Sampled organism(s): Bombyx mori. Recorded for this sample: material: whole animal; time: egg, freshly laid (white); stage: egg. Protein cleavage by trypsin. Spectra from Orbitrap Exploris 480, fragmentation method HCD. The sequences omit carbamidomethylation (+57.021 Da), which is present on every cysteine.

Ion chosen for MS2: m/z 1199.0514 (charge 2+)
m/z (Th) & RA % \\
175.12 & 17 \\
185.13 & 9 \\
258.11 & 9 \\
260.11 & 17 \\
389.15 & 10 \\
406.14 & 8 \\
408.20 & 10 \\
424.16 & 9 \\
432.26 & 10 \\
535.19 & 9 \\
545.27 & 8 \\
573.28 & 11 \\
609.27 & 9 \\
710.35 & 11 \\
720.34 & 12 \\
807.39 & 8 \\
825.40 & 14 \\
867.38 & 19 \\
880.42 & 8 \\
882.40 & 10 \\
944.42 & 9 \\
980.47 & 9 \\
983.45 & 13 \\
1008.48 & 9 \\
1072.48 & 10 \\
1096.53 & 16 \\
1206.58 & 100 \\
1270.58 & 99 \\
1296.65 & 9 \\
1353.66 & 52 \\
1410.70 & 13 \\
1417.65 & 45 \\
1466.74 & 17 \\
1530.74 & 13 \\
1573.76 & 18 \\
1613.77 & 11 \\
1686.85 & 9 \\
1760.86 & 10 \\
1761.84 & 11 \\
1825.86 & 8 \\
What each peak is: y1 175.12 | b2 185.13 | int(QE) 258.11 | int(MQ) 260.11 | int(MQE) 389.15 | int(FM[+15.9949]I) 408.20 | int(EFM[+15.9949]) 424.16 | y5-CH4SO 545.27 | b5 573.28 | y5 609.27 | b6 720.34 | b7 867.38 | y8-CH4SO 880.42 | y8 944.42 | b8 980.47 | y10-CH4SO 1008.48 | y10 1072.48 | b10-H2O 1206.58 | y12 1270.58 | y13-CH4SO 1353.66 | y13 1417.65 | y14-CH4SO 1466.74 | y14 1530.74 | y15-CH4SO 1613.77
Candidate: LAMQEFM[+15.9949]IFPTGASTFSEAM[+15.9949]R [99%]
Molecular formula: C105H161N25O33S3
Precursor mass error: +1.3 ppm
Residues the ladder does not order: L1-A2, M3-E5, P10-T11, G12-A13, S14-F16, S17-M20